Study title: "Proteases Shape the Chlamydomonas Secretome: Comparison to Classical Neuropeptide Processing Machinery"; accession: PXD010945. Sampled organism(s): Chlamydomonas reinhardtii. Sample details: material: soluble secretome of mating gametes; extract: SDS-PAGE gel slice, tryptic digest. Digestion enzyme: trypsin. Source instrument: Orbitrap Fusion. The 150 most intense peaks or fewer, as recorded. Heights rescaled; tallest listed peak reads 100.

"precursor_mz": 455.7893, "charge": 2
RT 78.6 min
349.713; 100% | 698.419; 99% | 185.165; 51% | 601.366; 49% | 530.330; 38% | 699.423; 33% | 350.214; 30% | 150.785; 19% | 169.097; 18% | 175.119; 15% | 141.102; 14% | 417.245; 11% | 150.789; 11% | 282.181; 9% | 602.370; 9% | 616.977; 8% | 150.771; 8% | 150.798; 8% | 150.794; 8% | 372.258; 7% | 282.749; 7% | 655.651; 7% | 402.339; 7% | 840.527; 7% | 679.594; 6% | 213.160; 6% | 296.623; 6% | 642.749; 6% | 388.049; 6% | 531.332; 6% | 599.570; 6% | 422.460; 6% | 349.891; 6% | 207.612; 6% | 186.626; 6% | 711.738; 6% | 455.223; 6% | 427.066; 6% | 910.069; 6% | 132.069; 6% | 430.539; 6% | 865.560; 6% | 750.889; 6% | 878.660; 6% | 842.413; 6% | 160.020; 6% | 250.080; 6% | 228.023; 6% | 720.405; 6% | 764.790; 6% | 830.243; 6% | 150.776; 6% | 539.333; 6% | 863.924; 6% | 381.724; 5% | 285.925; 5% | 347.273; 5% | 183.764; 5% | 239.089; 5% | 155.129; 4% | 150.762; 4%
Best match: VLPALLER (confidence 99%)
Modified residues: none | Calculated monoisotopic mass: 909.5648 Da | Mass error: -0.8 ppm | Explained intensity: 62% | Cleavages seen: 5 of 7 | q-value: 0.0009 | Taxon: Chlamydomonas reinhardtii | Order not shown by the fragments: V1-L2, L6-E7
Interpreted peaks:
349.713: y6++
698.419: y6
185.165: a2
601.366: y5
530.330: y4
699.423: y6 13C
350.214: y6++ 13C
169.097: PA internal
175.119: y1
141.102: PA-CO internal
417.245: y3
282.181: LPA internal
602.370: y5 13C
213.160: b2
531.332: y4 13C